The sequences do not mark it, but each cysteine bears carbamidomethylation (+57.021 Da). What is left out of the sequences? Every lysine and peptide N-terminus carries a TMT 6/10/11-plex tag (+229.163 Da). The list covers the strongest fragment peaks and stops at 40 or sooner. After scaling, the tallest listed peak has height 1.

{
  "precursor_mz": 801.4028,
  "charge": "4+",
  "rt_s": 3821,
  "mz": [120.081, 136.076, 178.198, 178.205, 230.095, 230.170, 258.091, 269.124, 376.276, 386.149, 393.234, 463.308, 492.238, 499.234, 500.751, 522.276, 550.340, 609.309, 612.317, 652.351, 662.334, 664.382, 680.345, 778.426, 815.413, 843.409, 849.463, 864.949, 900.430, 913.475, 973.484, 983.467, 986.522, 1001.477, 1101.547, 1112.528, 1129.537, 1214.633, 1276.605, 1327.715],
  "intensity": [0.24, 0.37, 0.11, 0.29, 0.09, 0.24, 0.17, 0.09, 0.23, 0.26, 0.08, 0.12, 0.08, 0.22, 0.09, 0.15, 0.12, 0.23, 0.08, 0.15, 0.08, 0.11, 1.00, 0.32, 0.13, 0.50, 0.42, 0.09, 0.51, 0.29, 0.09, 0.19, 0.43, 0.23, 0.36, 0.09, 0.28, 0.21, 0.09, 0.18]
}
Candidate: YESAYGTQFTPCQLLLDHANNSSK
Confidence in the match: confident, 99%
PTMs: only the fixed ones | Molecular formula: C135[13C]8H218N34[15N]2O45S | Precursor error: +0.4 ppm | Explained intensity: 92%
Peak annotations: 120.081 imm. F | 136.076 imm. Y | 230.095 PC-CO internal | 230.170 cleaved tag | 258.091 PC internal | 376.276 y1 | 386.149 PCQ internal | 393.234 b1 | 463.308 y2 | 499.234 PCQL internal | 522.276 b2 | 550.340 y3 | 609.309 b3 | 612.317 PCQLL internal | 652.351 a4 | 662.334 b4-H2O | 664.382 y4 | 680.345 b4 | 778.426 y5 | 815.413 a5 | 843.409 b5 | 849.463 y6 | 864.949 y13^2 | 900.430 b6 | 913.475 y14^2 | 973.484 a7 | 983.467 b7-H2O | 986.522 y7 | 1001.477 b7 | 1101.547 y8 | 1129.537 b8 | 1214.633 y9 | 1276.605 b9 | 1327.715 y10

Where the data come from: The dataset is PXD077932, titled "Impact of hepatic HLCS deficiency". Taxon: Mus musculus. Conditions of this sample: run type: fraction series; material: liver; genotype: Hlcs floxed; time: 24 h fasted; tmt mix: eGFP-injected control and iCre-injected Hlcs liver knockout; fraction: 6. The proteins were cleaved with trypsin. Instrument used: Orbitrap Fusion Lumos. Fragmentation used: HCD.